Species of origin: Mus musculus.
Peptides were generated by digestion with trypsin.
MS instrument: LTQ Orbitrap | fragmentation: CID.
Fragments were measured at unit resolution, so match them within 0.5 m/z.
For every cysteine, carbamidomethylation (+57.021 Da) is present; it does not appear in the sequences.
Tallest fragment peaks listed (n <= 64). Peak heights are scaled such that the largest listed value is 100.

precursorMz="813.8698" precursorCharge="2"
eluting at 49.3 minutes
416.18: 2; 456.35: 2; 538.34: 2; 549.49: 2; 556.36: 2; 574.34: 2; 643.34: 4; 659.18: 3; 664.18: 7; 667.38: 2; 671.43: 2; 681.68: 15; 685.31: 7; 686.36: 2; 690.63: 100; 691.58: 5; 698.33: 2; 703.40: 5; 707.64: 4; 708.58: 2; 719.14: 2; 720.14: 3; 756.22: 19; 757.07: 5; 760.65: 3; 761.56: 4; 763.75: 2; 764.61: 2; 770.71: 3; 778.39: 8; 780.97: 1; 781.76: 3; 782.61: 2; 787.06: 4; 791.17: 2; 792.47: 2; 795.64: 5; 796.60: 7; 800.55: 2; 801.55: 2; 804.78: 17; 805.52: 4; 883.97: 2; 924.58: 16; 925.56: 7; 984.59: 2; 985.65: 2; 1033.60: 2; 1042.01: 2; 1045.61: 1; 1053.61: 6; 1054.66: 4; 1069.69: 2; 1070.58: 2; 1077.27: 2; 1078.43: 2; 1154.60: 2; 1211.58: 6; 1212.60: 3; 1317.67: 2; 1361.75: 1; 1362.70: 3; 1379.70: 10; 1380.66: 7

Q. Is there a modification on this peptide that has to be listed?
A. No, there is none to report.

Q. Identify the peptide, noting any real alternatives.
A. SCPAGTEPALGFEYK - high, 90%

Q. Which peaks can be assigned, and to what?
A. y13++ at 690.63, y6+ at 756.22, precursor-H2O++ at 804.78, y8+ at 924.58, y13-H2O++ at 681.68, y13+ at 1379.70, y8+ isotope at 925.56, b7-H2O+ at 685.31, y13+ isotope at 1380.66, y9+ at 1053.61, y11+ at 1211.58, y6+ isotope at 757.07, b7+ at 703.40, y5+ at 643.34, y9+ isotope at 1054.66, y11+ isotope at 1212.60, y13-NH3+ at 1362.70, y10+ at 1154.60, b6-H2O+ at 556.36, b7-H2O+ isotope at 686.36

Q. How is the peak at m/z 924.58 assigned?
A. m/z 924.58, ion y8+, the last 8 residues (PALGFEYK), charge 1+.

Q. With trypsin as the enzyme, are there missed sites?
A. No site was missed.